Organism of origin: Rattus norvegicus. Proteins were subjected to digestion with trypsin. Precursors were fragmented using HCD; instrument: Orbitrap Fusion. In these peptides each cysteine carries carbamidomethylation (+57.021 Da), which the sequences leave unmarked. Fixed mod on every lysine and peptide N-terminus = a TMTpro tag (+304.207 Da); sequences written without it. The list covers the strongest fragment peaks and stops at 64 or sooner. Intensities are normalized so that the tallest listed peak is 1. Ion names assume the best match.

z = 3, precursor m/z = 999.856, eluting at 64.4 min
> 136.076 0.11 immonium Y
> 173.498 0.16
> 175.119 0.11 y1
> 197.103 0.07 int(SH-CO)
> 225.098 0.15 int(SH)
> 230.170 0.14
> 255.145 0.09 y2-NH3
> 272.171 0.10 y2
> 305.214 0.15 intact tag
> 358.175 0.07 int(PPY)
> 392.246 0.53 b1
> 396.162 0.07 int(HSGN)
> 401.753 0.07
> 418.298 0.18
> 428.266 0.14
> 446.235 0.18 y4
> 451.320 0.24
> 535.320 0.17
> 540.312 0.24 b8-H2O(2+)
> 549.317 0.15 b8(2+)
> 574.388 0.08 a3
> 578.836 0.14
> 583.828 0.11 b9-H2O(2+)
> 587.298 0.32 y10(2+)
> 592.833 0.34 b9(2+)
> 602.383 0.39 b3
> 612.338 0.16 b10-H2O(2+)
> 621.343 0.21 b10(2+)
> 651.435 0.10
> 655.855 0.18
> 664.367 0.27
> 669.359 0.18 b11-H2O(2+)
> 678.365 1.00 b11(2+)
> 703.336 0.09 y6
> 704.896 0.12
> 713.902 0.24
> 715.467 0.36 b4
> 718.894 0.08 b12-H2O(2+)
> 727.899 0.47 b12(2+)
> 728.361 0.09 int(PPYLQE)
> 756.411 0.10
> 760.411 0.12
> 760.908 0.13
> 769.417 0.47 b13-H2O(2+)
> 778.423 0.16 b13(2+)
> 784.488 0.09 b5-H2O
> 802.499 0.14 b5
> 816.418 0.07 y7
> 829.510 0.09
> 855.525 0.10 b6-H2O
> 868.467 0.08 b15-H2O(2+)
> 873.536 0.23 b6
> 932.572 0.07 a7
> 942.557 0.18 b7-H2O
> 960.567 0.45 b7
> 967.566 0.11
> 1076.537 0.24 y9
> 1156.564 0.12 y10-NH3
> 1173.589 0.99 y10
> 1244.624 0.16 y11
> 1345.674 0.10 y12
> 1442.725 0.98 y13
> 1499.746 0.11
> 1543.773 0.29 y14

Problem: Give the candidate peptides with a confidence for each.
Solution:
* SPLLSASHSGNVTPTAPPYLQESSPR 0.99

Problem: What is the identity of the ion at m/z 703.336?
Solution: m/z 703.336: y6, the last 6 residues (QESSPR), charge 1+.

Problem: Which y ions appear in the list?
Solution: y1, y2, y4, y6, y7, y9, y10, y11, y12, y13 and y14.

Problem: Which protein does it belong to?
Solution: Type 2 phosphatidylinositol 4,5-bisphosphate 4-phosphatase (Pip4p2, Q4V888), residues 10 to 35 (other genes whose proteins hold it: 1).

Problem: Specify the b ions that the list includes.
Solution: b1, b3, b4, b5, b6, b7, b8, b9, b10, b11, b12 and b13.